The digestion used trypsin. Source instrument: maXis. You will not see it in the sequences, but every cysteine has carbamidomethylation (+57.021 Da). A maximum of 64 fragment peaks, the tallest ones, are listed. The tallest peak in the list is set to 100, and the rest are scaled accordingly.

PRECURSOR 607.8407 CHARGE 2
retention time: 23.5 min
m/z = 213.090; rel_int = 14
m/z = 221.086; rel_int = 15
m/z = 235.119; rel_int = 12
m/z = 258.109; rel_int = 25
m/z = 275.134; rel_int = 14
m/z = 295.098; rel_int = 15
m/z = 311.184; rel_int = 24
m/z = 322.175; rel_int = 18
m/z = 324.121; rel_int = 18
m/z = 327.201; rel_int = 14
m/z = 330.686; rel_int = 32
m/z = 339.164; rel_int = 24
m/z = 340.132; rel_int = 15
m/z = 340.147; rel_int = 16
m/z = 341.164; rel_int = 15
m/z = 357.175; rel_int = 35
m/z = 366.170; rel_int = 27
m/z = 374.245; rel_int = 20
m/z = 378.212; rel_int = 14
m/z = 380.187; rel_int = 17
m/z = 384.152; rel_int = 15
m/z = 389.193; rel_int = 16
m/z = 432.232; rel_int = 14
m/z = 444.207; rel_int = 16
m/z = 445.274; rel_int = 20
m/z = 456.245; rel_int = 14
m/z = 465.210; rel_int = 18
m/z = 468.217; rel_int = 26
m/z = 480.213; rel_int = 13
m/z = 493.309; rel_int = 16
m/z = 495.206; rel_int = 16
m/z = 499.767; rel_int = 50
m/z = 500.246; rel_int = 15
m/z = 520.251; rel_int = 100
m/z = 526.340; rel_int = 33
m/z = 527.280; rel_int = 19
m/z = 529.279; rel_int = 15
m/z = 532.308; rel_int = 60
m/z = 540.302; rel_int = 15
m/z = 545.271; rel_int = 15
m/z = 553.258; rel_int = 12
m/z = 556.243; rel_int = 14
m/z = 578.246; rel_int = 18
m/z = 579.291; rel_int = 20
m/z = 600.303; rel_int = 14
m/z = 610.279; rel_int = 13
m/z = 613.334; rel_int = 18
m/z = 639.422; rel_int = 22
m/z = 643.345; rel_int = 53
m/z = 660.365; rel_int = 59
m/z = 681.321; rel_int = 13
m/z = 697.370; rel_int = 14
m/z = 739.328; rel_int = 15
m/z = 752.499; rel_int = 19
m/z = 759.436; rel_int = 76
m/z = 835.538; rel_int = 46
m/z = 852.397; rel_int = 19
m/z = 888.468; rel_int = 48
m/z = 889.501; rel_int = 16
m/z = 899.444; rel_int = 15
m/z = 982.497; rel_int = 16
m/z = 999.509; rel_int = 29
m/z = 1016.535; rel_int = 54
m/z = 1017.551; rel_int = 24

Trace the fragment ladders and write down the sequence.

Charge 2+ and m/z 607.8407 put the neutral mass of the precursor at 1213.667 Da.

y ladder, read from the C-terminal end, beginning with water plus a proton (19.018):
y 374.245: +355.227 = a gap that this step does not resolve
y 445.274: +71.029 = A
y 532.308: +87.034 = S
y 660.365: +128.057 = Q
y 759.436: +99.071 = V
y 888.468: +129.032 = E
y 1016.535: +128.067 = Q
Spacing between the final y ion and MH+: 198.14 = a gap consistent with V + V

Take a proton (1.007) as the start and read the b series from the N-terminus:
b 327.201: +326.194 = a gap that this step does not resolve
b 456.245: +129.044 = E

What the steps support is [198.14]QEVQSA[355.227]; they leave the rest open.

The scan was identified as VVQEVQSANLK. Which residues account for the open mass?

- VV: calculated 198.137, observed 198.14
- NLK: calculated 355.222, observed 355.227
Its calculated mass is 1213.667 Da, and the precursor gives 1213.667.

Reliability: very strong, 99%
Peak annotations:
mz,ion
322.175,y6-NH3++
327.201,b3
330.686,y6++
339.164,internal VQE-H2O
357.175,internal VQE
374.245,y3
444.207,internal EVQS
445.274,y4
456.245,b4
499.767,y9-H2O++
532.308,y5
643.345,y6-NH3
660.365,y6
759.436,y7
888.468,y8
999.509,y9-NH3
1016.535,y9